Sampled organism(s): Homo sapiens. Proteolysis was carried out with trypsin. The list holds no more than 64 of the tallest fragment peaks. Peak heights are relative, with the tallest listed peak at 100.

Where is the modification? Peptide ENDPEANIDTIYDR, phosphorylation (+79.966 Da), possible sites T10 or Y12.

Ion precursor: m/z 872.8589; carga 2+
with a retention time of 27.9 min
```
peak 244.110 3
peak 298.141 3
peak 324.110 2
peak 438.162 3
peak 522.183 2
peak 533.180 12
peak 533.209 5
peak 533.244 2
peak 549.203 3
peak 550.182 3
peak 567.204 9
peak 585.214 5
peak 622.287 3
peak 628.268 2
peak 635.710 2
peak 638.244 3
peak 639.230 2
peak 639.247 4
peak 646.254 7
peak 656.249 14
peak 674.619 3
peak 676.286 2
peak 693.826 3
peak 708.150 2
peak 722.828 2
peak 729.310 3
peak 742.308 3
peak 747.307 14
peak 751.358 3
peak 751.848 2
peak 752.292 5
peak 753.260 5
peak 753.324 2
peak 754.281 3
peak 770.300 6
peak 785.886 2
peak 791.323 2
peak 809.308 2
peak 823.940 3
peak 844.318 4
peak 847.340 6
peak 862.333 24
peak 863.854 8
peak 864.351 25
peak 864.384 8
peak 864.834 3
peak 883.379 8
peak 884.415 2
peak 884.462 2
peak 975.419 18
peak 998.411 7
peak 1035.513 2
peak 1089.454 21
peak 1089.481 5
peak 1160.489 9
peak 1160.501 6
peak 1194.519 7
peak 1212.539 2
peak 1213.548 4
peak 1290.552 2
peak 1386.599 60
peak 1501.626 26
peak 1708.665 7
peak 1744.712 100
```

The site is Y12, and the peptide is written ENDPEANIDTIY(ph)DR. It is Y12, and not T10, that fits y3 at 533.180, y4 at 646.254 and b11 at 1212.539.

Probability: 0.99
Marked peaks:
1744.712: prec
1386.599: y11
1501.626: y12
864.351: prec-NH3 2+
862.333: y6
1089.454: y8
975.419: y7
656.249: b6
747.307: y5
533.180: y3
567.204: b5-H2O
863.854: prec-H2O 2+
883.379: b8
1194.519: b11-H2O
646.254: y4
998.411: b9
770.300: b7
1160.501: y9
585.214: b5
752.292: b7-H2O
753.260: b7-NH3
844.318: y6-H2O
298.141: internal-PEA
729.310: y5-H2O
742.308: y12-H2O 2+
438.162: b4-H2O
638.244: b6-H2O
639.230: b6-NH3
1212.539: b11